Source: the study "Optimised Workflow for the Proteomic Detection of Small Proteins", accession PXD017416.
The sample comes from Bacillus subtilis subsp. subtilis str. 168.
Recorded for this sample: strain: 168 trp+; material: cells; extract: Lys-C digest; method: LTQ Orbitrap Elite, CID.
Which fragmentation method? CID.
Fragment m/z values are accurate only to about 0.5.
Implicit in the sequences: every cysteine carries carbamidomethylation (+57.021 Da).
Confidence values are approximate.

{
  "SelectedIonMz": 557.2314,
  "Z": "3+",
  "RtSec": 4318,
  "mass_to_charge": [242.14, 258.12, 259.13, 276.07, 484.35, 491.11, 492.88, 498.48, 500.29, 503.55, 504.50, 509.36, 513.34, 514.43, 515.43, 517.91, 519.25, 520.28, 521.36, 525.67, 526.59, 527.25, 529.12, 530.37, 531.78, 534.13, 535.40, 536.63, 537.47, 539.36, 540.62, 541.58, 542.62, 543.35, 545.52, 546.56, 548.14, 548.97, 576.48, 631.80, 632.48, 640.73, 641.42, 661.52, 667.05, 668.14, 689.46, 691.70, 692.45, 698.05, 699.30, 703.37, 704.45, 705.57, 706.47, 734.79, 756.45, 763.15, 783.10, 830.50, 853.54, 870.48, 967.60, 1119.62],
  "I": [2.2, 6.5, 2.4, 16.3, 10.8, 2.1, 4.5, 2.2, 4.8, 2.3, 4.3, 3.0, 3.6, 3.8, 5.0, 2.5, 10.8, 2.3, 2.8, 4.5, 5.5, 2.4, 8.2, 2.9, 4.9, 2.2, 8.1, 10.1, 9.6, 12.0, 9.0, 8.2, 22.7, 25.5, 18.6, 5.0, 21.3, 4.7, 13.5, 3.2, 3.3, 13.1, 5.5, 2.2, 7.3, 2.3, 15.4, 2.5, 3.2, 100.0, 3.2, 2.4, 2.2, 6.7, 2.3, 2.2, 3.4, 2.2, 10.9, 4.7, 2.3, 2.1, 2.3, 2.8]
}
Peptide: DCNEAIHYFEDEK (prob. 99%)
Modifications: only the fixed ones | Theoretical neutral mass: 1668.6726 Da | Precursor mass error: -0.1 ppm | Share of listed intensity explained: 36% | Backbone bonds with an ion: 4 of 12 | Protein match: Uncharacterized protein YkzW (ykzW, C0H410) | Location: 8-20 | Termini: one end was not made by the enzyme
Annotated peaks: y11^2 or b11^2 (698.05) | y2 or b2 (276.07) | y9^2 (576.48) | y10^2 or b10^2 (640.73) | y7^2 (484.35) | b4 or y12^3 (519.25) | y8^2 (540.62) | y6 (830.50) | b6 (703.37)